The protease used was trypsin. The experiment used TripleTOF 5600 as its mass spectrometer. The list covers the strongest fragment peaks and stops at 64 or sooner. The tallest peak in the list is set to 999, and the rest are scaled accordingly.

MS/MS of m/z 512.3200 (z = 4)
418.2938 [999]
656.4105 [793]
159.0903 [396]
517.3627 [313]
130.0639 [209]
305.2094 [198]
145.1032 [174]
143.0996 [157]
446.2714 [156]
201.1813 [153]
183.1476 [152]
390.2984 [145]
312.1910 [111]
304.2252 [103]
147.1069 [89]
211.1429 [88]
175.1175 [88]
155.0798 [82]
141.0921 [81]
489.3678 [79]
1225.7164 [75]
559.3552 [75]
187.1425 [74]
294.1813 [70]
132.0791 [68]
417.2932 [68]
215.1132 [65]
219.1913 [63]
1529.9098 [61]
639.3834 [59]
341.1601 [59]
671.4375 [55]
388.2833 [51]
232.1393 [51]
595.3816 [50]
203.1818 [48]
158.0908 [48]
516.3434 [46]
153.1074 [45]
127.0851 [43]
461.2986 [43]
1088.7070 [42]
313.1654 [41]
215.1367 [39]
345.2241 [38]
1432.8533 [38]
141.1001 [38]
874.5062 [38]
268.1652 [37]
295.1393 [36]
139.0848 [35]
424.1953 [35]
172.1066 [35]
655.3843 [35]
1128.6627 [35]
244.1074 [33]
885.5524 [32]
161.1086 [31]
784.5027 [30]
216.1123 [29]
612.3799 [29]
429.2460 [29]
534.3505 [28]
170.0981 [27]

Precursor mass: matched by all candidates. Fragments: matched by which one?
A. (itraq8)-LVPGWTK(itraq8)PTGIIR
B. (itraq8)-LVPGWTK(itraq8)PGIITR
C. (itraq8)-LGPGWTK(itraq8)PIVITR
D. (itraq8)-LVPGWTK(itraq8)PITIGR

Choice D ((itraq8)-LVPGWTK(itraq8)PITIGR). Match counts for b and y ions: 10 for A, 10 for B, 2 for C and 13 for D.

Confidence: confident, 99%
Fragment assignments: 127.09 is int(PG-CO) | 155.08 is int(PG) | 158.09 is y1-NH3 | 159.09 is W immonium | 175.12 is y1 | 183.15 is int(PI-CO) | 187.14 is int(IT-CO) | 211.14 is int(PI) | 215.11 is y2-NH3 | 215.14 is int(IT) | 216.11 is int(GW-CO) | 232.14 is y2 | 244.11 is int(GW) | 294.18 is int(PIT-H2O) | 305.21 is whole tag | 312.19 is int(PIT) | 341.16 is int(PGW) | 345.22 is y3 | 390.30 is a1 | 418.29 is b1 | 429.25 is y4-NH3 | 446.27 is y4 | 489.37 is a2 | 516.34 is int(TK(itraq8)-H2O) | 517.36 is b2 | 534.35 is int(TK(itraq8)) | 559.36 is y5 | 595.38 is y8(2+) | 639.38 is y6-NH3 | 656.41 is y6 | 671.44 is b4 | 874.51 is int(PGWTK(itraq8)) | 1088.71 is y7 | 1432.85 is y10 | 1529.91 is y11